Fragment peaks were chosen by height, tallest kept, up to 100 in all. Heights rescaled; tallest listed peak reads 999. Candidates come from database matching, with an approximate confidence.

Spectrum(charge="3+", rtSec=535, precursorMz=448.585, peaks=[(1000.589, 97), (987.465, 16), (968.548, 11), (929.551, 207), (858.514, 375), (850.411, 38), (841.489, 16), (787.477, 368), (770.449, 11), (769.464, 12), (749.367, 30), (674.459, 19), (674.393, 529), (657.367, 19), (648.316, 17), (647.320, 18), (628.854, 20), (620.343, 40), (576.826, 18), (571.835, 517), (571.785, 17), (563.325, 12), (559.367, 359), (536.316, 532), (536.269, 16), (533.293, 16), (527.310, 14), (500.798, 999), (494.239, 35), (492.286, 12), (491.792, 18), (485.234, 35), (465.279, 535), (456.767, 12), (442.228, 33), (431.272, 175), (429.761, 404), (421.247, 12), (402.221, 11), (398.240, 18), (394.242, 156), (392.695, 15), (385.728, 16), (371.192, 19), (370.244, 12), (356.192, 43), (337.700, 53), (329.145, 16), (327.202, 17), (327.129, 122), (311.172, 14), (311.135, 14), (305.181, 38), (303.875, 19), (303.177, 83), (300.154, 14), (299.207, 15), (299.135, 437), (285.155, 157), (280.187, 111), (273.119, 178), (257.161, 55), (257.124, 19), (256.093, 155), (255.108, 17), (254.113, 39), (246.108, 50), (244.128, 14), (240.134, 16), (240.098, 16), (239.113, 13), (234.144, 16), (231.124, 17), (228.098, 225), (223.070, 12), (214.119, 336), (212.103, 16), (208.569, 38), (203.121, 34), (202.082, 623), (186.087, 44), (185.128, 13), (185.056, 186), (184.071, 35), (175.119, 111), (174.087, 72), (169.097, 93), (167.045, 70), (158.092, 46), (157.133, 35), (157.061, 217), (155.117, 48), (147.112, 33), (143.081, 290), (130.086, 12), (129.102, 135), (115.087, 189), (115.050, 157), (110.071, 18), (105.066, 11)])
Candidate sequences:
#1 SNAAAAALDKKQR [near certain]
Mods: none
Calculated monoisotopic mass: 1342.7317 Da
Share of listed intensity explained: 79%
Annotation: 500.798 y9++; 202.082 b2; 465.279 y8++; 536.316 y10++; 674.393 y5; 571.835 y11++; 429.761 y7++; 858.514 y7; 787.477 y6; 559.367 y4; 214.119 internal-AAA; 143.081 internal-AA; 929.551 y8; 115.087 internal-AA-CO; 185.056 b2-NH3; 273.119 b3; 431.272 y3; 285.155 internal-AAAA; 394.242 y6++; 256.093 b3-NH3; 327.129 b4-NH3; 175.119 y1; 280.187 y4++; 1000.589 y9; 303.177 y2; 174.087 a2; 257.161 internal-KQ; 337.700 y5++; 158.092 y1-NH3; 186.087 internal-NA; 620.343 y12-NH3++; 184.071 b2-H2O; 157.133 internal-AL-CO; 628.854 y12++; 257.124 internal-NAA; 371.192 internal-AALD; 657.367 y5-NH3; 491.792 y9-H2O++; 255.108 b3-H2O; 327.202 internal-AAAL; 841.489 y7-NH3; 385.728 y6-NH3++; 244.128 internal-DK; 527.310 y10-H2O++; 300.154 internal-ALD; 185.128 internal-AL; 456.767 y8-NH3++; 563.325 y11-NH3++; 492.286 y9-NH3++; 421.247 y7-NH3++; 769.464 y6-H2O; 770.449 y6-NH3
Apparently also in the isolation window: VMKHTTDLDASK/3 at m/z 449.23, with 147.112 y1; 234.144 y2; 305.181 y3; 533.293 y5; 648.316 y6; 749.367 y7; 850.411 y8

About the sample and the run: Derived from Homo sapiens. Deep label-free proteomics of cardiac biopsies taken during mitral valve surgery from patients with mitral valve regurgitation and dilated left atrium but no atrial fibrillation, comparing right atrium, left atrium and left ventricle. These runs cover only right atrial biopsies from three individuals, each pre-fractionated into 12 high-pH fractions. Conditions of this sample: material: right atrium biopsy; clinical group: mitral valve regurgitation; fraction: 10. For digestion, trypsin was used. Measured on Q Exactive (HCD).